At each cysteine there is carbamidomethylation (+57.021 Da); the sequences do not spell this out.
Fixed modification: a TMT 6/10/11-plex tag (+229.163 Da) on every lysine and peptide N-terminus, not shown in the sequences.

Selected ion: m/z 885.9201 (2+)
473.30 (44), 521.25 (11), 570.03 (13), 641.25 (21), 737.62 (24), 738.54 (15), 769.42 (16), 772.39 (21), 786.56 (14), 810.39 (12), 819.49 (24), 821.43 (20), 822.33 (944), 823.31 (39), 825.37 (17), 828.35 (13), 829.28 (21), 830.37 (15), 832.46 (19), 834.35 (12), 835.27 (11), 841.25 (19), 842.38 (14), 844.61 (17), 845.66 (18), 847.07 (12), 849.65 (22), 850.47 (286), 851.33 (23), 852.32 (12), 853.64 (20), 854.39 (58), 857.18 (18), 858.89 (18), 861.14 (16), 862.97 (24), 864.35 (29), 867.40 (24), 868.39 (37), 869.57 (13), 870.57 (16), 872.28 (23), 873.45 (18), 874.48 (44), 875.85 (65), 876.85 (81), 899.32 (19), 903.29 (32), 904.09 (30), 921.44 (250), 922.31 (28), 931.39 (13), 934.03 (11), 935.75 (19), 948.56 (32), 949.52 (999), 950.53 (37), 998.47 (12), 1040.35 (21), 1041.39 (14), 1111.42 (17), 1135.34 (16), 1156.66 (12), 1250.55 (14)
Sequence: YDGATIVPGDQGADY (0.50)
Neutral mass: 1769.826 Da
Fragment ions: b7 at 949.52 | y8 at 822.33 | b6 at 850.47 | y9 at 921.44 | parent-H2O++ at 876.85 | y8 iso1 at 823.31 | b7 iso1 at 950.53 | y9 iso1 at 922.31 | b6 iso1 at 851.33

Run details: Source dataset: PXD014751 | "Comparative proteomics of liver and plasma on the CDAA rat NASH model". Biological source: Rattus norvegicus. Rats were fed a choline-deficient L-amino acid-defined (CDAA) diet with cholesterol to induce NASH or a choline-supplemented (CSAA) control diet, and liver and plasma were profiled by TMT proteomics at 12 weeks to find fibrosis-predictive plasma biomarkers. Healthy and diseased animals were distributed equally across TMT plexes, and the results were integrated with liver RNA-Seq and histology. Sample details: strain: Han Wistar (RjHan:WI); time: 12 weeks on diet; diet: CDAA and CSAA animals mixed in one TMT plex. Peptides were produced with trypsin as the protease. Setup: Orbitrap Fusion Lumos, CID. MS2 resolution: low (0.5 m/z tolerance).